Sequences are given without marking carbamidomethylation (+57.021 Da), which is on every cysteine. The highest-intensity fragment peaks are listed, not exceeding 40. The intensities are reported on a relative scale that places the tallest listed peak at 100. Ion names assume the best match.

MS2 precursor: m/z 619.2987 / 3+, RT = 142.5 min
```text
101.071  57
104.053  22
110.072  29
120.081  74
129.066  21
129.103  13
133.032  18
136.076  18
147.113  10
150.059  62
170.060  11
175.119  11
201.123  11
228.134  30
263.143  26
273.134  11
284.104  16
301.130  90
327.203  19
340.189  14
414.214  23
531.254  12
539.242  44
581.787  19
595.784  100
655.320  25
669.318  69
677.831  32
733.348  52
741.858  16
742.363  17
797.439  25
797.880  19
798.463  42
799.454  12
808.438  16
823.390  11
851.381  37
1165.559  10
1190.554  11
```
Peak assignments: 150.059 is y1+ | 263.143 is y2+ | 301.130 is b2+ | 414.214 is b3+ | 851.381 is b7+ | 539.242 is b9++ | 1190.554 is b10+ | 595.784 is b10++ | 669.318 is b11++ | 733.348 is b12++ | 273.134 is a2+ | 823.390 is a7+ | 340.189 is internal PEL | 101.071 is immonium Q | 104.053 is immonium M | 110.072 is immonium H | 120.081 is immonium F | 136.076 is immonium Y
ID: YHLENGHPELFQQLM
Reliability: confident
Runners-up: none close
Modified residues: none; Formula: C84H122N22O24S; Monoisotopic mass: 1854.8723 Da; Precursor error: +1.1 ppm; Intensity explained: 65%; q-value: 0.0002; Source protein: Gem nuclear organelle associated protein 5 (GEMIN5, A0A8V0YL91); Protein's organism: Gallus gallus

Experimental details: Sample conditions: organism: Gallus gallus; fraction: high-pH fraction 7. Protein digestion was performed with trypsin. Run on Q Exactive, fragmented with HCD.